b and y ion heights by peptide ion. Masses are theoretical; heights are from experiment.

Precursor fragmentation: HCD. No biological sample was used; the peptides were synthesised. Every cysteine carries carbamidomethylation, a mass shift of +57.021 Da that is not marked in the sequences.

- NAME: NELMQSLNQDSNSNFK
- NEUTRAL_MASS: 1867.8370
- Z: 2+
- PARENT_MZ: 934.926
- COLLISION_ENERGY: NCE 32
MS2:
147.113; 10% [y1]
244.093; 92% [b2]
294.181; 11% [y2]
357.177; 100% [b3]
408.224; 10% [y3]
488.217; 11% [b4]
495.256; 17% [y4]
609.299; 12% [y5]
616.276; 4% [b5]
696.331; 27% [y6]
703.308; 4% [b6]
811.358; 25% [y7]
939.417; 13% [y8]
1053.460; 39% [y9]
1166.544; 22% [y10]
1253.576; 51% [y11]
1381.634; 18% [y12]
1512.675; 18% [y13]
1625.759; 5% [y14]

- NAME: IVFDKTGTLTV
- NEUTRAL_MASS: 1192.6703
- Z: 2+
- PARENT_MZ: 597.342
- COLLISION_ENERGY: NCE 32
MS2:
118.086; 14% [y1]
213.160; 90% [b2]
219.134; 55% [y2]
332.218; 1% [y3]
360.228; 2% [b3]
431.737; 1% [b8++]
475.255; 4% [b4]
491.266; 1% [y9++]
591.335; 7% [y6]
603.350; 4% [b5]
704.398; 4% [b6]
719.430; 13% [y7]
761.419; 2% [b7]
834.457; 22% [y8]
862.467; 12% [b8]
975.551; 9% [b9]
981.525; 100% [y9]
1076.599; 2% [b10]
1080.594; 11% [y10]

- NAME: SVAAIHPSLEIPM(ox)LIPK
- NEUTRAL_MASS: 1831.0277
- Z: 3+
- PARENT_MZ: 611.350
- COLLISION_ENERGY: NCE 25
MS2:
147.113; 1% [y1]
187.108; 35% [b2]
244.166; 14% [y2]
258.145; 5% [b3]
329.182; 2% [b4]
357.250; 1% [y3]
357.715; 15% [y6++]
382.208; 1% [b8++]
414.257; 2% [y7++]
438.751; 1% [b9++]
442.266; 1% [b5]
470.334; 1% [y4]
478.778; 1% [y8++]
503.272; 2% [b10++]
559.814; 1% [b11++]
579.325; 1% [b6]
608.340; 1% [b12++]
617.369; 1% [y5]
627.362; 2% [y11++]
681.858; 1% [b13++]
695.892; 5% [y12++]
714.422; 18% [y6]
738.400; 1% [b14++]
752.434; 3% [y13++]
763.410; 1% [b8]
787.952; 10% [y14++]
794.942; 1% [b15++]
823.471; 100% [y15++]
827.506; 2% [y7]
873.005; 1% [y16++]
876.494; 1% [b9]
956.549; 1% [y8]
1005.536; 9% [b10]
1069.633; 1% [y9]
1118.620; 3% [b11]
1156.665; 1% [y10]
1253.717; 7% [y11]
1362.709; 1% [b13]
1390.776; 1% [y12]
1475.793; 1% [b14]

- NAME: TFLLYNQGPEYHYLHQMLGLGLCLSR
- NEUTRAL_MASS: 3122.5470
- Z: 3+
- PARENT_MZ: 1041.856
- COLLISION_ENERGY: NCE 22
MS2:
175.119; 7% [y1]
249.123; 43% [b2]
362.207; 76% [b3]
475.292; 42% [b4]
638.355; 24% [b5]
692.863; 20% [y12++]
705.371; 24% [y6]
749.405; 8% [y13++]
752.398; 9% [b6]
818.455; 6% [y7]
830.937; 9% [y14++]
870.425; 7% [b14++]
875.477; 35% [y8]
880.456; 29% [b7]
899.466; 15% [y15++]
937.478; 14% [b8]
938.954; 8% [b15++]
980.998; 8% [y16++]
988.561; 15% [y9]
1002.984; 13% [b16++]
1068.504; 13% [b17++]
1094.046; 35% [y18++]
1119.601; 10% [y10]
1122.556; 100% [y19++]
1125.046; 16% [b18++]
1153.557; 7% [b19++]
1186.586; 14% [y20++]
1210.099; 10% [b20++]
1243.607; 61% [y21++]
1247.660; 9% [y11]
1295.152; 7% [b22++]
1325.139; 66% [y22++]
1326.636; 38% [b11]
1381.681; 17% [y23++]
1384.719; 8% [y12]
1497.803; 8% [y13]